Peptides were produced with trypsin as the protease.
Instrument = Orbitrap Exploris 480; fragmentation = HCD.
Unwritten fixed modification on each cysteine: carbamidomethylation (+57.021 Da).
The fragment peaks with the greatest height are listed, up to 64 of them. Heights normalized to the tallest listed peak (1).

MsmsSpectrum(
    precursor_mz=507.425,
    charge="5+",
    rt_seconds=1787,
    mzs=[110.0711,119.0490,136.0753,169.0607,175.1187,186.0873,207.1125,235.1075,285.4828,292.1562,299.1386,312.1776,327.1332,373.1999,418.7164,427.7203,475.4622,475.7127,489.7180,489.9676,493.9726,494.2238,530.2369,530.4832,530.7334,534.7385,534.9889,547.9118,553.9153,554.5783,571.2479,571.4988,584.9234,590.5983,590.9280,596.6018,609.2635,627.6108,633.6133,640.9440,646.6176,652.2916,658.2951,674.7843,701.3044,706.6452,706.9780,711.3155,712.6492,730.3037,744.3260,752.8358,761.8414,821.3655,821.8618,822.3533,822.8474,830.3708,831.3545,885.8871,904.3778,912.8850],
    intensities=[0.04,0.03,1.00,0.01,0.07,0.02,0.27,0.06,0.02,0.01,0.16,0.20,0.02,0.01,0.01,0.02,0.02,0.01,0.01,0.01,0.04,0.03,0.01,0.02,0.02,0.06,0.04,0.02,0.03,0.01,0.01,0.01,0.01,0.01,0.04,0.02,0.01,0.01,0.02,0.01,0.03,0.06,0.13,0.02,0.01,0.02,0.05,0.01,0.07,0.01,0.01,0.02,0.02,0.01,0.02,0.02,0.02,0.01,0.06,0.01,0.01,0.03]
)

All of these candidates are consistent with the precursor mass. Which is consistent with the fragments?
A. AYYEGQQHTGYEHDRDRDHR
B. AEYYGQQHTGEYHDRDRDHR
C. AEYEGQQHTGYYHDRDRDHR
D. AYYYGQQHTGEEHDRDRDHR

Result: D, AYYYGQQHTGEEHDRDRDHR. The number of matched b and y ions is 8 for A, 6 for B, 6 for C and 14 for D.

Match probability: 99%
Fragment matches: imm(Y) 136.08; a2+ 207.11; y2+ 312.18; YY-CO internal 299.14; y16+++ 658.30; y17+++ 712.65; y1+ 175.12; b2+ 235.11; imm(H) 110.07; y13+++ 553.92; YY internal 327.13; GQ internal 186.09; y12-H2O++ 752.84; y6+++ 285.48; y14+++ 596.60; y13-NH3++ 821.86; y12++ 761.84; y6++ 427.72; y19+++ 821.37; y11++ 711.32; y14-NH3++ 885.89; y6-H2O++ 418.72; y13++ 830.37; y4++ 292.16